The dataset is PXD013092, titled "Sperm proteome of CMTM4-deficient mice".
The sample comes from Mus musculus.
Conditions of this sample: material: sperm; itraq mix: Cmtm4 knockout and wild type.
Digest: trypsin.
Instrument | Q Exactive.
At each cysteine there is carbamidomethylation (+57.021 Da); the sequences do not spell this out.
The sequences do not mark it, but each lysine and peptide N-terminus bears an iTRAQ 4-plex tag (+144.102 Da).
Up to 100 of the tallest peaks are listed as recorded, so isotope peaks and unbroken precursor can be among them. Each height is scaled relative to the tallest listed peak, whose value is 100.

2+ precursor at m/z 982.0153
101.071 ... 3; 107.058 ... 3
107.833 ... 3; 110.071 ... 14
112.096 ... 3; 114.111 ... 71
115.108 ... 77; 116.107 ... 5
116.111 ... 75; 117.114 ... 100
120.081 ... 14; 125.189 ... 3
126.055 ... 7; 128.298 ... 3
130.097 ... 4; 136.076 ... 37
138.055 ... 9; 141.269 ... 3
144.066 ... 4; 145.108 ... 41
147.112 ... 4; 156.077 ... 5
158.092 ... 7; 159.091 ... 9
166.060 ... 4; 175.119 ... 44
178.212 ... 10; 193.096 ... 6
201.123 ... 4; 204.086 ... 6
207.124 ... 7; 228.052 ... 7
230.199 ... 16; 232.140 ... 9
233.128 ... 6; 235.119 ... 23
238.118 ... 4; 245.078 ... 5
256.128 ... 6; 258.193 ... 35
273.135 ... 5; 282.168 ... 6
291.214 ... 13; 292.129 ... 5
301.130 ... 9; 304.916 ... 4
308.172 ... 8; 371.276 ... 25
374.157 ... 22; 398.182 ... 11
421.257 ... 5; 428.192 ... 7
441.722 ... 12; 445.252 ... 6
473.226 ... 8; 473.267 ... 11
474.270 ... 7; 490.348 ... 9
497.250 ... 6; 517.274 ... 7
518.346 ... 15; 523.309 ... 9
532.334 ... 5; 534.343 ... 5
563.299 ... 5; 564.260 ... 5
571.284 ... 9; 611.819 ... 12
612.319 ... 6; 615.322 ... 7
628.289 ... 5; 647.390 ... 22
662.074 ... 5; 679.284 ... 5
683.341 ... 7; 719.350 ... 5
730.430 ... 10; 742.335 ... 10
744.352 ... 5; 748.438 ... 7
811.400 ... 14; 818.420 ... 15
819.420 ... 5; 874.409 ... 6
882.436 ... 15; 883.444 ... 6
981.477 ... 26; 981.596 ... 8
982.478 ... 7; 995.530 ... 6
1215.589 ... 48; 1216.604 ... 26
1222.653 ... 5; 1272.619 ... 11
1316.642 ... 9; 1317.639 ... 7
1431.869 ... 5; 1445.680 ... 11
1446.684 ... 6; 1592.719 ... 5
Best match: LLFETPHYVMNVAER
Certainty: very high, 99%
Modifications: only the fixed ones | Calculated mass: 1962.0155 Da | Intensity explained: 64% | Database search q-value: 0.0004 | Species: Mus musculus | Measured neutral mass: 1962.016 Da
Identified fragments: reporter = 117.114; reporter = 115.108; reporter = 116.111; reporter = 114.111; y10 = 1215.589; y1 = 175.119; whole tag = 145.108; Y immonium = 136.076; b1 = 258.193; b2 = 371.276; int(PH) = 235.119; b4 = 647.390; a1 = 230.199; y7 = 818.420; b3 = 518.346; F immonium = 120.081; H immonium = 110.071; int(PHY) = 398.182; y12 = 1445.680; int(PHYVMN) = 742.335; b5-18 = 730.430; y11 = 1316.642; a3 = 490.348; y5-17 = 571.284; int(HY) = 301.130; y1-17 = 158.092; y11 13C = 1317.639; int(PH-28) = 207.124; b5 = 748.438; y12 13C = 1446.684; int(PHYV) = 497.250; reporter = 116.107; y7 13C = 819.420; y6 = 719.350; int(HY-28) = 273.135; int(PHYVM) = 628.289